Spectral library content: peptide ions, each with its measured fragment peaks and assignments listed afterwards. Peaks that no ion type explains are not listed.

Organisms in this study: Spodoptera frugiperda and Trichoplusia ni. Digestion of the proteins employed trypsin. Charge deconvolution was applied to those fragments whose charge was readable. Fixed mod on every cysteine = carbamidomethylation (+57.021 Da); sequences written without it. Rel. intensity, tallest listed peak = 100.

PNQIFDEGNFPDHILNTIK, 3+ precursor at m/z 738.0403
110.071 28 H immonium
120.081 100 F immonium
129.102 42 y1-18
130.086 31 y1-17
147.113 47 y1
184.108 18 a2
187.144 10 int. TI-28
195.075 9 b2-17
197.128 20 int. TI-18
212.103 82 b2
215.139 8 int. TI
243.108 30 int. NQ
245.076 13 int. DE
260.196 14 y2
263.102 18 int. FD
312.166 9 a3
323.134 18 b3-17
340.159 88 b3
350.145 11 int. PDH
356.192 9 int. NQI
361.244 8 y3
436.220 8 b4-17
453.244 16 b4
463.231 11 int. PDHI
475.287 12 y4
576.311 8 int. PDHIL
588.372 22 y5
838.516 24 y7
1050.593 72 y9
1197.663 16 y10
1368.729 14 y12
1759.861 13 y15
Assignment confidence: 99%

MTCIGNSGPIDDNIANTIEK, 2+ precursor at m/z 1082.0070
129.102 20 y1-18
130.087 12 y1-17
133.043 71 C(cam) immonium
147.113 24 y1
233.095 14 b2
258.145 24 y2-18
276.156 27 y2
331.143 11 int. CIG
375.115 100 b3-18
389.240 16 y3
393.126 57 b3
490.288 22 y4
604.331 33 y5
675.367 56 y6
788.456 14 y7
902.499 23 y8
1014.444 9 b10-17
1017.519 25 y9
1132.548 33 y10
1342.684 34 y12
1399.706 37 y13
1486.739 21 y14
1657.806 23 y16
Assignment confidence: 99%

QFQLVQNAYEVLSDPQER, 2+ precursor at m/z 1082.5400
120.081 16 F immonium
136.076 9 Y immonium
175.119 27 y1
201.122 4 int. LS
226.118 5 int. PQ
228.134 4 int. VQ
242.149 6 int. QL
243.108 4 int. QN
248.138 4 a2
259.108 6 b2-17
276.134 11 b2
341.217 5 int. QLV
386.180 6 b3-18
387.165 37 b3-17
389.217 4 int. FQL
404.190 23 b3
499.269 6 b4-18
500.252 11 b4-17
512.247 5 y4-17
529.273 100 y4
598.339 3 b5-18
599.322 3 b5-17
731.328 9 y6
844.411 10 y7
912.453 4 b8-17
943.497 10 y8
1072.519 7 y9
1235.593 10 y10
1306.628 7 y11
1420.661 10 y12
1531.689 4 y13-17
1548.724 16 y13
1647.792 11 y14
Assignment confidence: 99%

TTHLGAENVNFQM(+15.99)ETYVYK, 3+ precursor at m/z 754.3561
110.072 58 H immonium
120.081 100 F immonium
129.102 42 y1-18
130.086 29 y1-17
136.076 43 Y immonium
143.118 22 int. LG-28
147.113 57 y1
171.113 17 int. LG
186.124 13 int. NV-28
214.119 56 int. NV
242.150 17 int. LGA
251.151 14 int. HL
310.176 70 y2
315.130 12 int. AEN
340.162 43 b3
409.248 21 y3
453.246 24 b4
510.263 20 b5
572.313 15 y4
581.304 27 b6
673.356 18 y5
710.344 32 b7
802.399 25 y6
806.374 25 b8-18
824.389 99 b8
885.438 23 y7-64
923.458 29 b9
949.431 33 y7
1037.498 29 b10
1059.485 18 y8-18
1184.570 14 b11
Assignment confidence: 99%